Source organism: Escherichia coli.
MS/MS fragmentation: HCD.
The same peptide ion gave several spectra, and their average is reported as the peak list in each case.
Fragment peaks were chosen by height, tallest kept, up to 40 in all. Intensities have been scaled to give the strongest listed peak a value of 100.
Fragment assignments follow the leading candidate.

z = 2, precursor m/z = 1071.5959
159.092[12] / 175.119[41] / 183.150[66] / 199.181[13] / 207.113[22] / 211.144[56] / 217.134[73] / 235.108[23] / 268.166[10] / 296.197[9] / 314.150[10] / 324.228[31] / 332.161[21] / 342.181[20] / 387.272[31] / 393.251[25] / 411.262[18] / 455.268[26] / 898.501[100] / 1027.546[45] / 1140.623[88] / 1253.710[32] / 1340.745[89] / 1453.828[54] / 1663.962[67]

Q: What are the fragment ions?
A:
  175.119 y1
  387.272 y3
  898.501 y8
  1027.546 y9
  1140.623 y10
  1253.710 y11
  1340.745 y12
  1453.828 y13
  1663.962 y15
  235.108 b2
  332.161 b3
  314.150 b3-H2O
  207.113 a2
  183.150 internal PI-CO
  211.144 internal PI
  268.166 internal PAV
  324.228 internal PIL
  342.181 internal PFP
  411.262 internal PILS
  455.268 internal PFPI

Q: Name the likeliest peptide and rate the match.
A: SFPFPILSIIEPAVEDVIR
Estimated probability: 0.99

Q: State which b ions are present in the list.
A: b2 and b3.